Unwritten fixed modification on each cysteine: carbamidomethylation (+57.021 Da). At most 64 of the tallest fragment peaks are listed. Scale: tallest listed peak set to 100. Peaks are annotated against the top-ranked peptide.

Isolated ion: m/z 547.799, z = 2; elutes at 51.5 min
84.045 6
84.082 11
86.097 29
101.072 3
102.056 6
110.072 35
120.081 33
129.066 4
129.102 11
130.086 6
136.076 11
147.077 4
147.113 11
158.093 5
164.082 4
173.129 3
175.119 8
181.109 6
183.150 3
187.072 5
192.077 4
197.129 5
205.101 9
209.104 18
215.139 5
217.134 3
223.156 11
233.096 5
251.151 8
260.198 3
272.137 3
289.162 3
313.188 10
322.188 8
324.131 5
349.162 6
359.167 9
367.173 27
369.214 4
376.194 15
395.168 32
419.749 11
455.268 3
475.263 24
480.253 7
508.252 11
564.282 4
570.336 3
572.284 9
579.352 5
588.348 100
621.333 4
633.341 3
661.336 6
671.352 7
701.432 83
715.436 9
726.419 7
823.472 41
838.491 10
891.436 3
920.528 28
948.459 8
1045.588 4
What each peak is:
147.11  y1
260.20  y2
579.35  y5
726.42  y6
823.47  y7
920.53  y8
129.10  y1-H2O
130.09  y1-NH3
147.08  a2
564.28  int PFVGY
661.34  int PPFVGY
84.08  imm K-NH3
86.10  imm L/I
120.08  imm F
136.08  imm Y
Sequences that fit:
* SSPPFVGYLK (prob. 99%)
Monoisotopic mass: 1093.5808 Da; Explained intensity: 27%; Bonds covered: 6 of 9; Observed mass: 1093.583 Da; Order not shown by the fragments: V6-Y8
Apparently also in the isolation window: FGGYVSFYR (2+, m/z 548.27): y1 175.12, y4 572.28, y5 671.35, y7 891.44, y8 948.46

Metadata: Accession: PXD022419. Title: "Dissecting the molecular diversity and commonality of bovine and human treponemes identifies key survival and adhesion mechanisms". The protease here was trypsin. The measurements were made on Q Exactive.